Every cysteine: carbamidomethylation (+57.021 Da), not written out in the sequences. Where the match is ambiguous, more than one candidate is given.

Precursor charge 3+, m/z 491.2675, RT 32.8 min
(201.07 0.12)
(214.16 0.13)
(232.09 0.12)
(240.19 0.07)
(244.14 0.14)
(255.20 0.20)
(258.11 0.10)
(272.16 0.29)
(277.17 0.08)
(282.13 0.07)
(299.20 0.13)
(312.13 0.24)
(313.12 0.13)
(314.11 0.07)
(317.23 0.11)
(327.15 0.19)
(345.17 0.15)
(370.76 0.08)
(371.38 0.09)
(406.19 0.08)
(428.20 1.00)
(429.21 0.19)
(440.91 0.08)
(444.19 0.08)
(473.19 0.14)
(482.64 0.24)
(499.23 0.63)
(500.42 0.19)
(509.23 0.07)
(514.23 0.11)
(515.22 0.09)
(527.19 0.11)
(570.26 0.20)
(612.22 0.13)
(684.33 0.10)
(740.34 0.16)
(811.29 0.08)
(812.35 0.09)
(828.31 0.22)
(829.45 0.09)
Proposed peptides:
- SGSIVTVGSNAAGVPR (99%)
Monoisotopic mass: 1470.7791 Da
Backbone bonds with an ion: 9 of 15
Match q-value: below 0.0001
Protein match: 2,3-dihydro-2,3-dihydroxybenzoate dehydrogenase (dhbA, P39071)
Position in protein: 136-151
Protein's organism: Bacillus subtilis
Stretches of unproven order: S1-S3, T6-V7, G8-S9, G13-V14, P15-R16
Matched peaks:
m/z 232.09: b3
m/z 272.16: y2
m/z 327.15: b4-H2O
m/z 345.17: b4
m/z 428.20: y4
m/z 429.21: y4 iso1
m/z 444.19: b5
m/z 499.23: y5
m/z 500.42: y5 iso1
m/z 527.19: b6-H2O
m/z 570.26: y6
m/z 684.33: y7
m/z 811.29: y9-NH3
m/z 828.31: y9
m/z 829.45: y9 iso1

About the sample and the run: Taxon: Bacillus subtilis subsp. subtilis NCIB 3610 = ATCC 6051 = DSM 10. The sample: strain: NCIB 3610; material: pellicle biofilm cells; time: 28 h. The digest was prepared with trypsin. The spectra were recorded with HCD fragmentation. Fragments were measured at unit resolution, so match them within 0.5 m/z.